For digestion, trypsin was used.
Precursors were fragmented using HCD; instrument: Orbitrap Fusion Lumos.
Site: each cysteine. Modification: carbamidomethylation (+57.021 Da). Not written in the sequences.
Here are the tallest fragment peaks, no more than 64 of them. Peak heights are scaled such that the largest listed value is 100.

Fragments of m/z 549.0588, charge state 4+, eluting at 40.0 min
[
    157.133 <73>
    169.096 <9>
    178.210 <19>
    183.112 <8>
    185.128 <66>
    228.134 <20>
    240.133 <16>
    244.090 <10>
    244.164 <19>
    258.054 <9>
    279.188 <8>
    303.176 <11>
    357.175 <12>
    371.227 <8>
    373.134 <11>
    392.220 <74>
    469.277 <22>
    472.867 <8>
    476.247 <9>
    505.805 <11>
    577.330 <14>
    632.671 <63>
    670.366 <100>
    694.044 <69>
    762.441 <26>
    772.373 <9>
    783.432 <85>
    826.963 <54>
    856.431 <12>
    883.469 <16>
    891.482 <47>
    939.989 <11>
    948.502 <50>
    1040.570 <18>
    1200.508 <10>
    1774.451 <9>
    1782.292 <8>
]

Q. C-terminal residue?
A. K (lysine).

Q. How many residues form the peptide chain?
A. Length: 20 residues.

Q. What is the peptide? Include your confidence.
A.
- IALNEELEKIEKPAGISNPK (99%)

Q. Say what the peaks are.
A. a2 = 157.13, internal-PA = 169.10, b2 = 185.13, internal-LN = 228.13, internal-NE = 244.09, y2 = 244.16, internal-LNE = 357.18, internal-LEK = 371.23, internal-NEE = 373.13, y8++ = 392.22, b10++ = 577.33, y17+++ = 632.67, y18+++ = 670.37, y19+++ = 694.04, y14++ = 762.44, y15++ = 826.96, y16++ = 891.48, y17-NH3++ = 939.99, y17++ = 948.50